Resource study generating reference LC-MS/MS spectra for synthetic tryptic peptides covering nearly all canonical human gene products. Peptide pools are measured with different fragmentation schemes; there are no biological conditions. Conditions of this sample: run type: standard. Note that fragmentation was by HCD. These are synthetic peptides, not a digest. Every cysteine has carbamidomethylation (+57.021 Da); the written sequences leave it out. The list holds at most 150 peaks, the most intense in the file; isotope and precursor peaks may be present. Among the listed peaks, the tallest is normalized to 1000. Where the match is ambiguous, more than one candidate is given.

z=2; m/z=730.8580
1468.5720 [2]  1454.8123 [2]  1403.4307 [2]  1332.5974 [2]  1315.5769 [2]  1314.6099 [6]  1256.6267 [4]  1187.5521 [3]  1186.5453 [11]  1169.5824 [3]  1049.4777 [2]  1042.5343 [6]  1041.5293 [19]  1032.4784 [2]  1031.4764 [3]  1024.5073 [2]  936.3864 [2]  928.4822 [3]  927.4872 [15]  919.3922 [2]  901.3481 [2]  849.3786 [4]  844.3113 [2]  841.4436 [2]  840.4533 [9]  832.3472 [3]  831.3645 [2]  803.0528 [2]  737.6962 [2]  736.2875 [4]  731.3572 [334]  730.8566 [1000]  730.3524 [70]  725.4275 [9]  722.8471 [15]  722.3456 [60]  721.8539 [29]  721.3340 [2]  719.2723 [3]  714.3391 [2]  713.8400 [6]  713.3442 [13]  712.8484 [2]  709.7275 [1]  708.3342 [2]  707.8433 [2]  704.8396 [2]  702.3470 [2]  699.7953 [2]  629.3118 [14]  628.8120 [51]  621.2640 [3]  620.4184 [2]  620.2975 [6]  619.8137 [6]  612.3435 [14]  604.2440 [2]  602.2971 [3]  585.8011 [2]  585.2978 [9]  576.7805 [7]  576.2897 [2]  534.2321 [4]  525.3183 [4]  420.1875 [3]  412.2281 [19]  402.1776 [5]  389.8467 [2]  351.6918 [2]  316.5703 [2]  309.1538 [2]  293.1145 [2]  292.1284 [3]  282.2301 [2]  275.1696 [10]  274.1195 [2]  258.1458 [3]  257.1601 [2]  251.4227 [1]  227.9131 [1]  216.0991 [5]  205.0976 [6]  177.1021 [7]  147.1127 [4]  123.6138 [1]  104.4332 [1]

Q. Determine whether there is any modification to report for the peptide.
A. No, none to report.

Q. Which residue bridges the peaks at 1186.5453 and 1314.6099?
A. Subtraction gives 128.0646, which matches the residue mass of glutamine (Q) (128.0586).

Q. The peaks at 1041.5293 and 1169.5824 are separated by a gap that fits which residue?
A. The residue matching the gap of 128.0531 is glutamine (Q), residue mass 128.0586.

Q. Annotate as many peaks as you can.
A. 730.86 is precursor 2+ | 731.36 is precursor 2+ isotope | 722.35 is precursor-NH3 2+ | 628.81 is y11 2+ | 721.85 is precursor-H2O 2+ | 412.23 is y3 | 1041.53 is y9 | 722.85 is precursor-NH3 2+ isotope | 927.49 is y8 | 629.31 is y11 2+ isotope | 612.34 is y5 | 1186.55 is b11 | 275.17 is y2 | 725.43 is y6 | 840.45 is y7 | 585.30 is y10 2+ | 177.10 is a2 | 576.78 is y10-NH3 2+ | 205.10 is b2 | 620.30 is y11-NH3 2+ | 1314.61 is b12 | 1042.53 is y9 isotope | 619.81 is y11-H2O 2+ | 402.18 is b4-H2O | 216.10 is SQ internal | 1256.63 is y11 | 736.29 is b7 | 147.11 is y1 | 534.23 is b5 | 525.32 is y4 | 849.38 is b8 | 258.15 is y2-NH3 | 928.48 is y8 isotope | 832.35 is b8-NH3 | 1031.48 is b10-H2O | 719.27 is b7-NH3 | 1169.58 is y10 | 621.26 is b6 | 292.13 is b3 | 1187.55 is b11 isotope | 420.19 is b4 | 831.36 is b8-H2O | 1024.51 is y9-NH3 | 576.29 is y10-H2O 2+ | 702.35 is y12 2+ | 274.12 is b3-H2O | 1049.48 is b10 | 604.24 is b6-NH3 | 257.16 is y2-H2O | 1032.48 is b10-H2O isotope | 585.80 is y10 2+ isotope

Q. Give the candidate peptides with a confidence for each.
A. GFSQNSDLSIHQK (confident)

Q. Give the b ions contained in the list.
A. b2, b3, b4, b5, b6, b7, b8, b10, b11 and b12.

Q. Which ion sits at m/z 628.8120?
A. You are looking at y11 2+ at m/z 628.8120, which corresponds to the last 11 residues (SQNSDLSIHQK), charge 2+.

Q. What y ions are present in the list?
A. y1, y2, y3, y4, y5, y6, y7, y8, y9, y10, y11 and y12.